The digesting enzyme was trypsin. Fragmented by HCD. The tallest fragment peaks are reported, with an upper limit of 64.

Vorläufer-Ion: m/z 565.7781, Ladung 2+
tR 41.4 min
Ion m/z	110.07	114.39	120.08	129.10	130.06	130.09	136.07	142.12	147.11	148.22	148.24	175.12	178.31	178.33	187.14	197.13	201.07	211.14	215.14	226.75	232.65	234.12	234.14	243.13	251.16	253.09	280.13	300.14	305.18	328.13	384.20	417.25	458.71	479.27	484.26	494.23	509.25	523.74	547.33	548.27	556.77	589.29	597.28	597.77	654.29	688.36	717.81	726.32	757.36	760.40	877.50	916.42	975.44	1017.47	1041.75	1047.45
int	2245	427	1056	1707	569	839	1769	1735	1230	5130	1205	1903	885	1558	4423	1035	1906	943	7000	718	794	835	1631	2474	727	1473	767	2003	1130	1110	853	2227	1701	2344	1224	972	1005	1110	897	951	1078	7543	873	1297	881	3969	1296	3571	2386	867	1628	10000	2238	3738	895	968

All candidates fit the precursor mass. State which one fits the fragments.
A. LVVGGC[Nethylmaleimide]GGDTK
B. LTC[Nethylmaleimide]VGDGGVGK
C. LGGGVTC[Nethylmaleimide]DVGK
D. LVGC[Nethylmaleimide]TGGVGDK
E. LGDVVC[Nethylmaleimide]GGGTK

B, which is LTC[Nethylmaleimide]VGDGGVGK.

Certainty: confident
Explained peaks:
m/z 147.11: y1
m/z 417.25: y5
m/z 589.29: y7
m/z 688.36: y8
m/z 916.42: y9
m/z 458.71: y9++
m/z 1017.47: y10
m/z 509.25: y10++
m/z 215.14: b2
m/z 129.10: y1-H2O
m/z 130.09: y1-NH3
m/z 197.13: b2-H2O
m/z 187.14: a2
m/z 556.77: parent-H2O++
m/z 300.14: internal C[Nethylmaleimide]V-CO
m/z 328.13: internal C[Nethylmaleimide]V